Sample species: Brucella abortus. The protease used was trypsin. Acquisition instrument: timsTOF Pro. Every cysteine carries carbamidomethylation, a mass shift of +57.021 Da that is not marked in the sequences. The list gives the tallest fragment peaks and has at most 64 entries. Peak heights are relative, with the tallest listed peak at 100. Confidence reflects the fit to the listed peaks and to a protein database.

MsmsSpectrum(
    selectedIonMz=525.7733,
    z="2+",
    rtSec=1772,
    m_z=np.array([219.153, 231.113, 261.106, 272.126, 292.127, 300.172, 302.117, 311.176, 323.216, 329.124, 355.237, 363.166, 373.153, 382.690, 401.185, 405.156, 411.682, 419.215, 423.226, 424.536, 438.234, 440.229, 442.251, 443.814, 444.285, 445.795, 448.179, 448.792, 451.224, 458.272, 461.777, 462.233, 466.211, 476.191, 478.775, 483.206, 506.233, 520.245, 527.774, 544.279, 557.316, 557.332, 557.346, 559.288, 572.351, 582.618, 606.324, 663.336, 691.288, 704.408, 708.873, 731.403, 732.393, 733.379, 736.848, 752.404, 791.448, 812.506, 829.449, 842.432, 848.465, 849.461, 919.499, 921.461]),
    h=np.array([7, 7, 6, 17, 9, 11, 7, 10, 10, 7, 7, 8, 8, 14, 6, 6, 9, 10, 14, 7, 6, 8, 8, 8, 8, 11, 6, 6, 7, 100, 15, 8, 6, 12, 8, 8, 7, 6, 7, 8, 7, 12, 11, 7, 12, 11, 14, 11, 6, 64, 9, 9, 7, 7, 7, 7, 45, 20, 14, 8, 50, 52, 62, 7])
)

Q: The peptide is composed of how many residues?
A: 10 residues long.

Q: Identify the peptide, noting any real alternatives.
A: MAGSFVPSVR
Est. probability: 99%

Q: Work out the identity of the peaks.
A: y4 at 458.272 | y6 at 704.408 | y9 at 919.499 | y8 13C at 849.461 | y8 at 848.465 | y7 at 791.448 | b5-H2O at 476.191 | y5 at 557.346 | int. GSF at 292.127 | int. AGSF at 363.166 | b4-H2O at 329.124

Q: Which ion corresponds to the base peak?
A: The peak at m/z 458.272 is the ion y4, which here means the last 4 residues (PSVR), charge 1+.